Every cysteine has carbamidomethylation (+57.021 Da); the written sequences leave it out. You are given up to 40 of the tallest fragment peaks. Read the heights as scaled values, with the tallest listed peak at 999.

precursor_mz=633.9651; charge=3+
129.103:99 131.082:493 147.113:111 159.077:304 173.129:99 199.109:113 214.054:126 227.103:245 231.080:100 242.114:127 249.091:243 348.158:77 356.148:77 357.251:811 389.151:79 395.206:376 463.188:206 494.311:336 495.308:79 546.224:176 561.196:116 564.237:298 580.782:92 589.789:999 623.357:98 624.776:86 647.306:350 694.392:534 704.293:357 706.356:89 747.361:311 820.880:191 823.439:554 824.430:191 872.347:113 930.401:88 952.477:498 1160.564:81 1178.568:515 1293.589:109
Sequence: SATM[+15.9949]SLDPEEEAEHPIK, 0.99
Mods: oxidation on M4; Calculated monoisotopic mass: 1898.8568 Da; Mass error: +8.8 ppm; Share of listed intensity explained: 82%; Bonds covered: 12 of 16; Organism: Homo sapiens; Neutral mass: 1898.873 Da
Labelled peaks: 147.113 -> y1 | 357.251 -> y3 | 494.311 -> y4 | 623.357 -> y5 | 694.392 -> y6 | 823.439 -> y7 | 952.477 -> y8 | 1178.568 -> y10 | 589.789 -> y10++ | 1293.589 -> y11 | 647.306 -> y11++ | 747.361 -> y13++ | 820.880 -> y14++ | 159.077 -> b2 | 129.103 -> y1-H2O | 1160.564 -> y10-H2O | 580.782 -> y10-H2O++ | 242.114 -> b3-H2O | 389.151 -> b4-H2O | 704.293 -> b7-H2O | 930.401 -> b9-H2O | 131.082 -> a2 | 199.109 -> internal PE-CO | 227.103 -> internal PE | 231.080 -> internal TM[+15.9949]-H2O | 249.091 -> internal TM[+15.9949] | 348.158 -> internal M[+15.9949]SL | 356.148 -> internal PEE | 463.188 -> internal M[+15.9949]SLD

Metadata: In terms of species, the sample is from Homo sapiens. Fragmented using HCD.